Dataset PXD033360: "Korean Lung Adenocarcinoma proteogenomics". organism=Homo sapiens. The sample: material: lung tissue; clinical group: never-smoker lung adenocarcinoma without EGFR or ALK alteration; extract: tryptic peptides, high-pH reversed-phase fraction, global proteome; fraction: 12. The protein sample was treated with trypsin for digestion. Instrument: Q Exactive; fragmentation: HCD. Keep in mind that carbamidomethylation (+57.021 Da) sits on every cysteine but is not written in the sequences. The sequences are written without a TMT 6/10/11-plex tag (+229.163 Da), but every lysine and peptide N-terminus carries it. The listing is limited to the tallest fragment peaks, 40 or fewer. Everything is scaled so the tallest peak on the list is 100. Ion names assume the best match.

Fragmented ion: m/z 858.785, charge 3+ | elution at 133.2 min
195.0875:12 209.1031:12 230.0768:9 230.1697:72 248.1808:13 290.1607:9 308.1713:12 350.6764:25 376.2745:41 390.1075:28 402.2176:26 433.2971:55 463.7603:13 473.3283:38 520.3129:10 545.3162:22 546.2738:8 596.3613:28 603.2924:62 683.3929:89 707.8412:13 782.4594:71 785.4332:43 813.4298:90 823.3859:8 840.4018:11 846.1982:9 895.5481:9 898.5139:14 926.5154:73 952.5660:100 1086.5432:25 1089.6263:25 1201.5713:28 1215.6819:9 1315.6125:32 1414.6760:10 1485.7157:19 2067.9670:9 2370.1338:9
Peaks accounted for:
mz,ion
952.5660,y7+
813.4298,b7+
683.3929,y4+
926.5154,b8+
230.1697,cleaved tag
782.4594,y5+
603.2924,b5+
433.2971,y2+
785.4332,a7+
376.2745,y1+
1315.6125,b11+
390.1075,int CN(deam)N
1201.5713,b10+
596.3613,y3+
402.2176,b2+
1089.6263,y8+
1086.5432,b9+
545.3162,y8++
1485.7157,b13+
898.5139,a8+
308.1713,int VAH
209.1031,int AH
195.0875,int HG
840.4018,b15++
1414.6760,b12+
895.5481,y6+
230.0768,int N(deam)N
546.2738,b4+
Top candidate: GDSGGPLLCN(deam)NVAHGIVSYGK (95%); or GDSGGPLLCNN(deam)VAHGIVSYGK (5%)
Matched intensity: 86% | Backbone bonds with an ion: 17 of 20 | Protein match: Cathepsin G (CTSG, P08311) | Order not shown by the fragments: G1-D2, S3-G4, P6-L7